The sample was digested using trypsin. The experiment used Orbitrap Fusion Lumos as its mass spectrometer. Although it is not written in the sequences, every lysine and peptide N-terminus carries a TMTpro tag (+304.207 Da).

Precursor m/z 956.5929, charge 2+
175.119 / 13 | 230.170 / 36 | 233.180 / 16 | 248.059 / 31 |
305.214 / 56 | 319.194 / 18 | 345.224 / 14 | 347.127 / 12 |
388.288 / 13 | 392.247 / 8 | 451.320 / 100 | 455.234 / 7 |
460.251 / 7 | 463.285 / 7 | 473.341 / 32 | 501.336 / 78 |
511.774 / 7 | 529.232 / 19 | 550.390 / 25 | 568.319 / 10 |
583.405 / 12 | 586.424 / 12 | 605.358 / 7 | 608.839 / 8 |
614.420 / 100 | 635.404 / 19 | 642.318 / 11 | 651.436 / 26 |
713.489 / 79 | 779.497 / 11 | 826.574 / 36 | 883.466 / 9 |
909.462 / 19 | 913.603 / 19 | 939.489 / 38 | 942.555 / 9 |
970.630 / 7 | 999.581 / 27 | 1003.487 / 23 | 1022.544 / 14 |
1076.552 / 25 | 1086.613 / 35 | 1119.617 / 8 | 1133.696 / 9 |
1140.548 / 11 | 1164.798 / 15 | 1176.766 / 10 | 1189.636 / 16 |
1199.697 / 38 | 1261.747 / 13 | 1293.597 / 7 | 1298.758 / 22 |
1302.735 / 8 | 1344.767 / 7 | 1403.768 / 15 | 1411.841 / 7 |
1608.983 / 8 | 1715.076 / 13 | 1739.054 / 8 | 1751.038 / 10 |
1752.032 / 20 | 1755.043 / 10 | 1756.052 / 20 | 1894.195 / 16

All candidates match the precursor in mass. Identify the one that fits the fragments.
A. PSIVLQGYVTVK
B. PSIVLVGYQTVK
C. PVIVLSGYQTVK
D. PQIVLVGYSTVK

Choice C (PVIVLSGYQTVK).

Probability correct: 0.99
Assignments: intact tag = 305.214; y1 = 451.320; a2 = 473.341; b2 = 501.336; y2 = 550.390; a3 = 586.424; b3 = 614.420; y3 = 651.436; b4 = 713.489; y4 = 779.497; b5 = 826.574; b6 = 913.603; y5 = 942.555; b7 = 970.630; y6 = 999.581; y7 = 1086.613; b8 = 1133.696; y8 = 1199.697; b9 = 1261.747; y9 = 1298.758; y10 = 1411.841